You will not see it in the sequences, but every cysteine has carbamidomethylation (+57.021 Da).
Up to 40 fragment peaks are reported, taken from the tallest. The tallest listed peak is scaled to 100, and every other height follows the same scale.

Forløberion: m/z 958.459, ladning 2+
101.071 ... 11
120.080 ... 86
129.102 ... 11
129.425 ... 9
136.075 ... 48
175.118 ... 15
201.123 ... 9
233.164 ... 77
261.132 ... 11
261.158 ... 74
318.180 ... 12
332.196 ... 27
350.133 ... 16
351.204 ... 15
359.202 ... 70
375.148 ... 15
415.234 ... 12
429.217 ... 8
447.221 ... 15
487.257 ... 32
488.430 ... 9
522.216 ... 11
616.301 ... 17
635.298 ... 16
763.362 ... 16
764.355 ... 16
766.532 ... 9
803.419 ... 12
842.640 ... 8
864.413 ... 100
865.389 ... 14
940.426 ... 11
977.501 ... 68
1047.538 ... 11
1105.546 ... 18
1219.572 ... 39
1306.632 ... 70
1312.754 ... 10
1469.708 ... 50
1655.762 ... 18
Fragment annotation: 101.071 = imm(Q), 120.080 = imm(F), 136.075 = imm(Y), 175.118 = y1, 233.164 = a2, 261.158 = b2, 318.180 = b3, 350.133 = int GEY, 359.202 = y3, 429.217 = b4-H2O, 447.221 = b4, 487.257 = y4, 616.301 = y5, 763.362 = y6, 864.413 = y7, 977.501 = y8, 1105.546 = y9, 1306.632 = y11, 1469.708 = y12, 1655.762 = y14
Leading candidate: FLGEYSNQITFEQPSR 99%
Mods: none
Formula: C86H126N22O28
Calculated monoisotopic mass: 1914.9112 Da
Intensity explained: 75%
Backbone bonds with an ion: 12 of 15
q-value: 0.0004
Measured neutral mass: 1914.903 Da
Order not fixed by the main ion series: F1-L2, S6-N7, P14-S15

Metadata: Species listed for the study: Dictyostelium discoideum and Salmonella enterica subsp. enterica serovar Typhimurium str. 14028S. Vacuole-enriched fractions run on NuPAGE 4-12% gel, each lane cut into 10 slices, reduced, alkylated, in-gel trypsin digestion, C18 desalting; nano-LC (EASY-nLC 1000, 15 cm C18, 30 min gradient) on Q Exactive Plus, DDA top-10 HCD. Sample details: fraction: gel slice 3. Protease for the digest: trypsin. Fragmentation = HCD.